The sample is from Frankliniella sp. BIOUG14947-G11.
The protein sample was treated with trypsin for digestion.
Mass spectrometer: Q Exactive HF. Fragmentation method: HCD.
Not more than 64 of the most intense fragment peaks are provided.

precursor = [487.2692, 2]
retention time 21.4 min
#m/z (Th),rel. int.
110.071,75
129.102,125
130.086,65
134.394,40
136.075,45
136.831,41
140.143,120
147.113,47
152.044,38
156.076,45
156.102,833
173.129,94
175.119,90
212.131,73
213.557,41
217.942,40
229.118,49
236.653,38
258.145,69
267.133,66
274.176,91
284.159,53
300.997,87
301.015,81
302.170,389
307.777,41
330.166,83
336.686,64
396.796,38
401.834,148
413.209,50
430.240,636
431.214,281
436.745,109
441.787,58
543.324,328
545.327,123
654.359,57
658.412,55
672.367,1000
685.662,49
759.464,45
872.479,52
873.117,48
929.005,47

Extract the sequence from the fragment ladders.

The 2+ precursor ion, m/z 487.2692, has neutral mass 972.524 Da.

Starting from water plus a proton (19.018), the y series reads from the C-terminus:
y1 175.119: +156.101 = R
y? 430.240: +255.121 = an open gap
y? 543.324: +113.084 = L/I
y? 672.367: +129.043 = E
y? 872.479: +200.112 = tentatively L/I + S, or T + V, order unknown
Intact peptide (MH+) less the final y ion: 101.05 = T

b series (read from the N-terminus; start 1.007, a proton):
b? 302.170: +301.163 = an open gap
b? 431.214: +129.044 = E

That gives T{200.112}EL{255.121}R; these steps do not settle the rest. L = Leu or Ile.

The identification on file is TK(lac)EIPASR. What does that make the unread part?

Gap 200.112 -> K(lac) (200.116)
Gap 255.121 -> PAS (255.122)
The peptide's calculated mass is 972.524 Da.

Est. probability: 90%
Fragment annotation: 175.119 -> y1 | 430.240 -> y4 | 543.324 -> y5 | 672.367 -> y6 | 336.686 -> y6++ | 872.479 -> y7 | 436.745 -> y7++ | 302.170 -> b2 | 431.214 -> b3 | 654.359 -> y6-H2O | 284.159 -> b2-H2O | 274.176 -> a2 | 330.166 -> internal K(lac)E